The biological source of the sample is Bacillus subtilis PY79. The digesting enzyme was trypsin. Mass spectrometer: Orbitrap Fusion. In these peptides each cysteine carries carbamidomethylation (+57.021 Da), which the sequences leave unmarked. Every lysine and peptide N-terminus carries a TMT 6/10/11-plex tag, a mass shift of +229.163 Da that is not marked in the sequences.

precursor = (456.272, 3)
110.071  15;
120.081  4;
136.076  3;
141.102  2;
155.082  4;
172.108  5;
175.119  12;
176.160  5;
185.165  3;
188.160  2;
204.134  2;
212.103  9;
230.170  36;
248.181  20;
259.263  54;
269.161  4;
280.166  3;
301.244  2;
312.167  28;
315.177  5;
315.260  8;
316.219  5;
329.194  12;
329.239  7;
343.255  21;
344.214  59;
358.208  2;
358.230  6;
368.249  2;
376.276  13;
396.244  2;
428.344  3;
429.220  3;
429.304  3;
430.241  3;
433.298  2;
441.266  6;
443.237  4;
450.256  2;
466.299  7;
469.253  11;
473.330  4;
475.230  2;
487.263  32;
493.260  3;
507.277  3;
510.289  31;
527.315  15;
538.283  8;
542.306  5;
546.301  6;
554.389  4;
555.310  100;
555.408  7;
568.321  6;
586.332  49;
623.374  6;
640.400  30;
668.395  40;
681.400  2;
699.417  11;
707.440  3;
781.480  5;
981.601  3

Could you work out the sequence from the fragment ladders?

The neutral mass of the precursor (m/z 456.272, 3+) is 1365.794 Da.

The y series goes from the C-terminus, and its starting value is water plus a proton (19.018):
y1 175.119: +156.101 = R
y3 329.194: +154.075 = a gap that may be G + P (this step gives no order)
y4 430.241: +101.047 = T
y5 487.263: +57.022 = G
y6 586.332: +99.069 = V
y7 699.417: +113.085 = L/I
Step from the last y ion to MH+: 667.38 = unidentified residues

b series read N-terminus first; origin at a proton (1.007):
b1 344.214: +343.207 = N with the terminal +229.16
b2 441.266: +97.052 = P
b3 555.310: +114.044 = N
b4 668.395: +113.085 = L/I
b5 781.480: +113.085 = L/I

What the steps support is NPNLLVGT<gap 154.075>R; they leave the rest open. Read L as L or I.

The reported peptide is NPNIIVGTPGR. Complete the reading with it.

PG accounts for the 154.075 gap (calc. 154.074).
Total: 1365.793 Da calculated, 1365.794 Da from the precursor.

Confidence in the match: 0.99
Identified fragments: {"175.119": "y_1", "329.194": "y_3", "430.241": "y_4", "487.263": "y_5", "586.332": "y_6", "699.417": "y_7", "344.214": "b_1", "441.266": "b_2", "555.310": "b_3", "668.395": "b_4", "781.480": "b_5", "312.167": "y_3-NH3", "469.253": "y_5-H2O", "568.321": "y_6-H2O", "681.400": "y_7-H2O", "538.283": "b_3-NH3", "316.219": "a_1", "527.315": "a_3", "640.400": "a_4", "155.082": "int PG", "212.103": "int PN", "230.170": "intact tag"}